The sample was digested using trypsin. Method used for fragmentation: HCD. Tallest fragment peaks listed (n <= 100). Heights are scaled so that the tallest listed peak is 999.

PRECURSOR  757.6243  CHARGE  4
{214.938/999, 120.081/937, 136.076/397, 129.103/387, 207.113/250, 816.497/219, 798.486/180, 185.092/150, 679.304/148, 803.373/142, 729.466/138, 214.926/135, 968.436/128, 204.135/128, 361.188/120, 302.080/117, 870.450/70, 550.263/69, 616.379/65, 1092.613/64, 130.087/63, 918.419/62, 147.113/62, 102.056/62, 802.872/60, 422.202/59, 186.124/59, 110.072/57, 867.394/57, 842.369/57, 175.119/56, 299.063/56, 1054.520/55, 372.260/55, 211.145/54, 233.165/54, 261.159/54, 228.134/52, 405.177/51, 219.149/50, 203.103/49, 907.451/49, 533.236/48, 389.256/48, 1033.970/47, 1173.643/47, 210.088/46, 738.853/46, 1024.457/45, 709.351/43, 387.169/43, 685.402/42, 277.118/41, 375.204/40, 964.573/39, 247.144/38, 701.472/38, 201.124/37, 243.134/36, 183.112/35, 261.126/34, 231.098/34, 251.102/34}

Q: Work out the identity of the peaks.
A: {"147.113": "y1", "204.135": "y2", "422.202": "y3", "550.263": "y4", "679.304": "y5", "842.369": "y6", "802.872": "y12^2+", "867.394": "y13^2+", "968.436": "y15^2+", "389.256": "b3", "616.379": "b6", "729.466": "b7", "816.497": "b8", "1092.613": "b10", "129.103": "y1-H2O", "130.087": "y1-NH3", "405.177": "y3-NH3", "533.236": "y4-NH3", "1024.457": "y16-NH3^2+", "186.124": "b3-H2O^2+", "798.486": "b8-H2O", "701.472": "a7", "183.112": "int(LS-H2O)", "185.092": "int(TT-H2O)", "201.124": "int(LS)", "203.103": "int(TT)", "228.134": "int(IGG)", "231.098": "int(ET)", "233.165": "int(LF-CO)", "261.159": "int(LF)", "277.118": "int(FE)", "375.204": "int(FIGG)", "102.056": "imm. E", "120.081": "imm. F", "136.076": "imm. Y"}

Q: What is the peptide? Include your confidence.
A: KLFIGGLSFETTEESLRNYYEQW(+31.99)GK - strong, 90%

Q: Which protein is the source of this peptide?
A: Heterogeneous nuclear ribonucleoproteins A2/B1 (HNRNPA2B1, P22626, Homo sapiens), residues 22 to 46.

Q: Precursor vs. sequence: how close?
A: m/z (calc) = 757.6238; error = +0.6 ppm.

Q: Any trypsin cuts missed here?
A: The count is 2, after K1 and R17.